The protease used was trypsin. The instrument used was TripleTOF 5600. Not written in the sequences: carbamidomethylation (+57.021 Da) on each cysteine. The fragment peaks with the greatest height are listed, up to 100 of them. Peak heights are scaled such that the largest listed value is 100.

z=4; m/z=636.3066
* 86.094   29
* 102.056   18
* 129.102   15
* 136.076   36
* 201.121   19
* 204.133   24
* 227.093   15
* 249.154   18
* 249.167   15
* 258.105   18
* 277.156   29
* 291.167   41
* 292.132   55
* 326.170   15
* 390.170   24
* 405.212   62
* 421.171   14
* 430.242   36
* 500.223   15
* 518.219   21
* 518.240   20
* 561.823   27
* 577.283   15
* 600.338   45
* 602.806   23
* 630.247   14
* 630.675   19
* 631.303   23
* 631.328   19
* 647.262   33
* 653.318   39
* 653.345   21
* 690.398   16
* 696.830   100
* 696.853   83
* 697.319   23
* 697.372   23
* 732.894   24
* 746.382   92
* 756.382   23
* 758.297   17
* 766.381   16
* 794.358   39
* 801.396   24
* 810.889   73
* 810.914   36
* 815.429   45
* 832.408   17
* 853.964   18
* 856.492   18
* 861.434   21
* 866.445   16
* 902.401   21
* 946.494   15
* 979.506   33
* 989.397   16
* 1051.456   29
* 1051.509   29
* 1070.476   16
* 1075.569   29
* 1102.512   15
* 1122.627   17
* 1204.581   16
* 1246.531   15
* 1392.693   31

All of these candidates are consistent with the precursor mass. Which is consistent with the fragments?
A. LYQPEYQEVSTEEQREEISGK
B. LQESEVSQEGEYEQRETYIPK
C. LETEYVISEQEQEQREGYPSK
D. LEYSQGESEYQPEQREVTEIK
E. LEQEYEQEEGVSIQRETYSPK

A = LYQPEYQEVSTEEQREEISGK. Compare the matched b and y ions: 14 for A, 0 for B, 0 for C, 0 for D and 0 for E.

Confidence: very high
Peaks accounted for: 86.094 [Imm-L/I], 102.056 [Imm-E], 129.102 [y1-H2O], 136.076 [Imm-Y], 204.133 [y2], 277.156 [b2], 291.167 [y3], 405.212 [b3], 421.171 [EYQ internal], 602.806 [y10++], 631.303 [b5], 647.262 [PEYQE internal], 653.318 [y11++], 696.830 [y12++], 746.382 [y13++], 766.381 [a6], 794.358 [b6], 801.396 [y7-NH3], 810.889 [y14++], 946.494 [y8], 1051.456 [b8], 1204.581 [y10]